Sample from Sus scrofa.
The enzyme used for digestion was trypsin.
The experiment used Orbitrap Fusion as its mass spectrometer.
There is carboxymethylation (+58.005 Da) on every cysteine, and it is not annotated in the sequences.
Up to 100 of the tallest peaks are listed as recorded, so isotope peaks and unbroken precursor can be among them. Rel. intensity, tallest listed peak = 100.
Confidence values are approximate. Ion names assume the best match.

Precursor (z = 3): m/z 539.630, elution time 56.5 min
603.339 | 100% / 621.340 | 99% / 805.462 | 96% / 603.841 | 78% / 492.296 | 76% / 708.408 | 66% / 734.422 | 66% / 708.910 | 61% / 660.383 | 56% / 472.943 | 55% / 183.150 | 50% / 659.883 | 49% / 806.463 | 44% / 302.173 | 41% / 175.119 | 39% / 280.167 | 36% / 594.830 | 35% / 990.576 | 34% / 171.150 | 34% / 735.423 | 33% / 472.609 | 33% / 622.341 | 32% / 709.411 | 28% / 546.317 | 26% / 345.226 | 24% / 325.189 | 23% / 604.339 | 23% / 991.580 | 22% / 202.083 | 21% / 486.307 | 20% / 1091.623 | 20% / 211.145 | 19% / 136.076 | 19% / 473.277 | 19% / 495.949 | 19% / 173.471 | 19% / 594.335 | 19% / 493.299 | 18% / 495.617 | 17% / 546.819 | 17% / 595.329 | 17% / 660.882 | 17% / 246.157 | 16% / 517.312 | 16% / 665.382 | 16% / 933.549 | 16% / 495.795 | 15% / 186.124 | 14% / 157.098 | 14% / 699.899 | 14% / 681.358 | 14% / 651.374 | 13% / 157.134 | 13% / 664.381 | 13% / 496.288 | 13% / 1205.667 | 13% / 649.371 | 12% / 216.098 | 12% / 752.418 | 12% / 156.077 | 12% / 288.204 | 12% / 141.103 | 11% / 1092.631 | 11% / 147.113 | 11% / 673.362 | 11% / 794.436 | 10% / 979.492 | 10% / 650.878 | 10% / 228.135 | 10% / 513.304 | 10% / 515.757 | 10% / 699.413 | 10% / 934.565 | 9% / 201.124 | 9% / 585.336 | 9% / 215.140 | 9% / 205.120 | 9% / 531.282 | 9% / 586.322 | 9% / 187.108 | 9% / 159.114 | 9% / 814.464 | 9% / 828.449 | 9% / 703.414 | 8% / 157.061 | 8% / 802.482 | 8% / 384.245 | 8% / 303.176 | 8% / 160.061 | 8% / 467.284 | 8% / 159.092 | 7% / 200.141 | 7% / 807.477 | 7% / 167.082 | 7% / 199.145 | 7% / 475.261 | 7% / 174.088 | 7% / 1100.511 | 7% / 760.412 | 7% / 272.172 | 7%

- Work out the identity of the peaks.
  175.119: y1 +R; 246.157: y2 +A; 345.226: y3 +V; 492.296: y4 +F; 621.340: y5 +E; 734.422: y6 +L; 805.462: y7 +A; 933.549: y8 +K; 467.284: y8++; 990.576: y9 +G; 495.795: y9++; 1091.623: y10 +T; 546.317: y10++; 1205.667: y11 +N; 603.339: y11++; 659.883: y12++ +L; 708.408: y13++ +P; 472.609: y13+++; 202.083: b3 +GGS; 594.335: y11-H2O++; 594.830: y11-NH3++; 650.878: y12-H2O++; 651.374: y12-NH3++; 699.899: y13-NH3++; 174.088: a3; 183.150: PL-CO internal; 186.124: GK internal; 200.141: KA internal; 211.145: PL internal; 216.098: NT internal; 228.135: LN internal; 325.189: PLN internal; 472.943: y13+++ 13C; 473.277: y13+++ 13C2; 493.299: y4 13C; 546.819: y10++ 13C; 595.329: y11-NH3++ 13C; 603.841: y11++ 13C; 604.339: y11++ 13C2; 622.341: y5 13C; 660.383: y12++ 13C; 660.882: y12++ 13C2; 708.910: y13++ 13C; 709.411: y13++ 13C2; 735.423: y6 13C; 806.463: y7 13C; 991.580: y9 13C; 1092.631: y10 13C

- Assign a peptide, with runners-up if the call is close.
  GGSPLNTGKALEFVAR, high